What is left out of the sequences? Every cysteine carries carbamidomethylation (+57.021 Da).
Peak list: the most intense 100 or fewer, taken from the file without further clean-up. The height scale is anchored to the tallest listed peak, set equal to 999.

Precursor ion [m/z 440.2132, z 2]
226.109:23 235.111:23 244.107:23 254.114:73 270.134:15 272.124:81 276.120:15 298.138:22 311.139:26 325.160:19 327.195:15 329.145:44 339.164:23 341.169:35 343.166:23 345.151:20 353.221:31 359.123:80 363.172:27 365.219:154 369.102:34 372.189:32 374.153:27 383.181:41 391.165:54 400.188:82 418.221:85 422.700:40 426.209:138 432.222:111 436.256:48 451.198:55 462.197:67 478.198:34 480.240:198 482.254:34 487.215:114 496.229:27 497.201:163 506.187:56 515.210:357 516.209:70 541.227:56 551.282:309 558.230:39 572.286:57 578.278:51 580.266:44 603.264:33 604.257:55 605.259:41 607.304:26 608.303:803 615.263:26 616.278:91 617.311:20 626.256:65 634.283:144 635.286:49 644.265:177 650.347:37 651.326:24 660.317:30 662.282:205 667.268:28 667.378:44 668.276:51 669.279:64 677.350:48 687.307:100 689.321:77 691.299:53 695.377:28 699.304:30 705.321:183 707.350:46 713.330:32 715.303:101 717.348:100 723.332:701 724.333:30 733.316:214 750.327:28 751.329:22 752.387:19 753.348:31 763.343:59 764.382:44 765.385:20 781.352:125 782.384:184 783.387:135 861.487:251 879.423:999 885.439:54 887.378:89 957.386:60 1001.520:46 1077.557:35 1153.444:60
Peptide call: (fo)-KDGADFAK (prob. 90%)
Modified residues: formylation on the N-terminus
Formula: C38H58N10O14
Backbone bonds with an ion: 7 of 7
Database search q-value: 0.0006
Order taken from the database: none
Fragment ions:
- 365.219: y3 +FAK
- 480.240: y4 +D
- 551.282: y5 +A
- 608.303: y6 +G
- 723.332: y7 +D
- 272.124: b2 +(fo)-KD
- 329.145: b3 +G
- 400.188: b4 +A
- 515.210: b5 +D
- 662.282: b6 +F
- 733.316: b7 +A
- 705.321: y7-H2O
- 254.114: b2-H2O
- 311.139: b3-H2O
- 497.201: b5-H2O
- 644.265: b6-H2O
- 715.303: b7-H2O
- 372.189: a4
- 487.215: a5
- 634.283: a6
- 879.423: precursor
- 359.123: DGAD internal
- 516.209: b5+i
- 635.286: a6+i
- 724.333: y7+i

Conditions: Sample from Mus musculus. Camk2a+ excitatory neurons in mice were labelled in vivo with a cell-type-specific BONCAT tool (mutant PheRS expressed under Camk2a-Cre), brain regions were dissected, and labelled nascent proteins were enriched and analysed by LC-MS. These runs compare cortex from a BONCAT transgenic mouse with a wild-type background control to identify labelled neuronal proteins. Digestion protease: trypsin. Note that the instrument was timsTOF Pro.